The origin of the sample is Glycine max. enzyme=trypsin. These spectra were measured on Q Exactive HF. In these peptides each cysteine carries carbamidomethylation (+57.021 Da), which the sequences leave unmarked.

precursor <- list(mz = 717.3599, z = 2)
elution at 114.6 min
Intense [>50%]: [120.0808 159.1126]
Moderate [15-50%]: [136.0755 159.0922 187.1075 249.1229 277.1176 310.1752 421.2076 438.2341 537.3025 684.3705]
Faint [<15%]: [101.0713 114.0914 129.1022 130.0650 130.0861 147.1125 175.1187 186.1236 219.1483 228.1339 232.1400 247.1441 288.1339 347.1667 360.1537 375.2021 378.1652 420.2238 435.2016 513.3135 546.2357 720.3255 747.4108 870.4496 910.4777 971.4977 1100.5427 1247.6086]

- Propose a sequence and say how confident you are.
  SVFETWFVQYK [secure]

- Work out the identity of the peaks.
  y1 147.11 | y2 310.18 | y3 438.23 | y4 537.30 | y5 684.37 | y6 870.45 | y7 971.50 | y8 1100.54 | y9 1247.61 | b2 187.11 | y1-H2O 129.10 | y1-NH3 130.09 | y3-H2O 420.22 | y3-NH3 421.21 | a2 159.11 | internal-VF-CO 219.15 | internal-VQ 228.13 | internal-VF 247.14 | internal-FE-CO 249.12 | internal-FE 277.12 | internal-TW 288.13 | internal-FET-H2O 360.15 | internal-FVQ 375.20 | internal-FET 378.17 | internal-TWF 435.20 | imm Q 101.07 | imm F 120.08 | imm Y 136.08 | imm W 159.09

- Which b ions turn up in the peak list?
  b2.

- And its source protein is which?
  Purple acid phosphatase (PAP25, I1LZT0), residues 337 to 347.

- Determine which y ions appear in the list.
  y1, y2, y3, y4, y5, y6, y7, y8 and y9.

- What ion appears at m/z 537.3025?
  Ion y4 is the peak at m/z 537.3025: the last 4 residues (VQYK), charge 1+.